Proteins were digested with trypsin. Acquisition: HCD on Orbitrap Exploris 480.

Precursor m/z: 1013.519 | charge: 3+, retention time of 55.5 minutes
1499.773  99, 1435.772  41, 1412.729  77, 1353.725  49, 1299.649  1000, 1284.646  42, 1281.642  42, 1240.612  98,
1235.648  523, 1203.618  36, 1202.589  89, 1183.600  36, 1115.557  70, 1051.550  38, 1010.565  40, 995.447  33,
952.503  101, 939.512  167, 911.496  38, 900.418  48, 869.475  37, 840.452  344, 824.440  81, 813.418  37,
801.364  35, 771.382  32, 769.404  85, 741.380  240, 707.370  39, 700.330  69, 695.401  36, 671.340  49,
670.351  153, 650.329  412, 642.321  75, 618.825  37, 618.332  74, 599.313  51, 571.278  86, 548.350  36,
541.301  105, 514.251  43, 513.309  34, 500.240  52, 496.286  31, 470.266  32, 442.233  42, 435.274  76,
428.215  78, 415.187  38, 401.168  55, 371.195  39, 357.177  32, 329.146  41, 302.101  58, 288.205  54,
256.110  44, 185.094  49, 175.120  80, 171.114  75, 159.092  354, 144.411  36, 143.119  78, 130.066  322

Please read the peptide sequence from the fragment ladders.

Charge 3+ and m/z 1013.519 put the neutral mass of the precursor at 3037.535 Da.

Series: y; read from: C-terminus; start: water plus a proton (19.018):
y1 175.120: +156.102 = R
y2 288.205: +113.085 = L/I
y3 435.274: +147.069 = F
y4 548.350: +113.076 = L/I
y5 695.401: +147.051 = M(+15.99)
y6 824.440: +129.039 = E
y7 952.503: +128.063 = Q
y8 1115.557: +163.054 = Y
y9 1202.589: +87.032 = S
y10 1299.649: +97.060 = P
y11 1412.729: +113.080 = L/I
y12 1499.773: +87.044 = S
The gap from the last y ion to the whole peptide (MH+) is 1538.77, which corresponds to an open gap

For the b series, read from the N-terminus and start from a proton (1.007):
b2 171.114: +170.107 = perhaps A + V, or G + L/I (order unknown)
b ion 357.177: +186.063 = perhaps W, or A + D, or E + G (order unknown)
b ion 428.215: +71.038 = A
b ion 541.301: +113.086 = L/I
b ion 670.351: +129.050 = E
b ion 741.380: +71.029 = A
b ion 840.452: +99.072 = V
b ion 939.512: +99.060 = V
b ion 1010.565: +71.053 = A
b ion 1240.612: +230.047 = possibly D + D

Across the two ladders, b 1240.612 to the complement of y 1499.773: 299.16 = perhaps L/I + W (order unknown)

Sequence with mass gaps: [gap 170.107][gap 186.063]ALEAVVA[gap 230.047][gap 299.16]SLPSYQEM[+15.9949]LFLR. L stands for leucine or isoleucine, which have the same mass.

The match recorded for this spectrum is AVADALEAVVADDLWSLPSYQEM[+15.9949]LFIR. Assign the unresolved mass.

AV weighs 170.106, for the gap of 170.107.
AD weighs 186.064, for the gap of 186.063.
DD weighs 230.054, for the gap of 230.047.
LW weighs 299.163, for the gap of 299.16.
The whole peptide comes to 3037.511 Da, against 3037.535 measured.

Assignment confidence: firm
Annotation: a2 (143.119); immonium W (159.092); b2 (171.114); y1 (175.120); PS internal (185.094); y2 (288.205); ADD internal (302.101); b4 (357.177); ADAL internal (371.195); VADD internal (401.168); ADDL internal (415.187); b5 (428.215); y3 (435.274); a6 (513.309); b6 (541.301); y4 (548.350); y10-CH4SO²⁺ (618.332); y10²⁺ (650.329); b7 (670.351); y5 (695.401); b8 (741.380); y6 (824.440); b9 (840.452); b10 (939.512); y7 (952.503); b11 (1010.565); y8 (1115.557); y9 (1202.589); y10-CH4SO (1235.648); b13 (1240.612); y10-H2O (1281.642); y10 (1299.649); b14 (1353.725); y11 (1412.729); y12-CH4SO (1435.772); y12 (1499.773)